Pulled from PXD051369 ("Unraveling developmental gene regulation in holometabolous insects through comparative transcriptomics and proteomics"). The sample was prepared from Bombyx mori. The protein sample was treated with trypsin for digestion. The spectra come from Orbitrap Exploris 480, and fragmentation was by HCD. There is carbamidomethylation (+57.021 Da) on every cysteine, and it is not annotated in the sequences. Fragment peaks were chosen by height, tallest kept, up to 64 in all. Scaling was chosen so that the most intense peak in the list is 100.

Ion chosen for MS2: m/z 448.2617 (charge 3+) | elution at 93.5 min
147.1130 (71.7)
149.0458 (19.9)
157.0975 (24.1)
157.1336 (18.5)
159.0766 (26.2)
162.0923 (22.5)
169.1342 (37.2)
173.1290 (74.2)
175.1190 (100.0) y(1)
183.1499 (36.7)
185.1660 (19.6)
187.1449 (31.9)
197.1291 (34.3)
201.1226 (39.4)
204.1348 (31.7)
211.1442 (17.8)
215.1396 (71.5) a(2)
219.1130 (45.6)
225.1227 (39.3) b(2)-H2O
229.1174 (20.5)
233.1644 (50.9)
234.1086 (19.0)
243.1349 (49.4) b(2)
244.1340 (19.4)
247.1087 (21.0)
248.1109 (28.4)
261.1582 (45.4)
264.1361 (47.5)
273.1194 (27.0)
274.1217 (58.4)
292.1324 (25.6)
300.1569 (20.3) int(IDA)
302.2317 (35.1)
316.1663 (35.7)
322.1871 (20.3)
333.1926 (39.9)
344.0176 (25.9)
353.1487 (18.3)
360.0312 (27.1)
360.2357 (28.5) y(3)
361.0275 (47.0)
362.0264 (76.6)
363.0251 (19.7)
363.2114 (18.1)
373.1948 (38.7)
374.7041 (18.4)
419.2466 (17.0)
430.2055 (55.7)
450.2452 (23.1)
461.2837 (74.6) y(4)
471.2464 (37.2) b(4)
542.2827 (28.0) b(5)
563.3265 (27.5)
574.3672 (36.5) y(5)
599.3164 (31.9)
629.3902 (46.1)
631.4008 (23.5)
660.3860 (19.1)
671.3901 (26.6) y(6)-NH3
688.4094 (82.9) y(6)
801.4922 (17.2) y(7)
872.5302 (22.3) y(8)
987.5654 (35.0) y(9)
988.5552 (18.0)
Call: [Acetyl]-LSIDALNLTGKR
Conf.: probable
Other possibilities: -
Elemental formula: C58H103N17O19
Theoretical neutral mass: 1341.7616 Da
Mass error: +1.2 ppm
Backbone bonds with an ion: 9 of 11
Order not fixed by the main ion series: L1-S2, G10-K11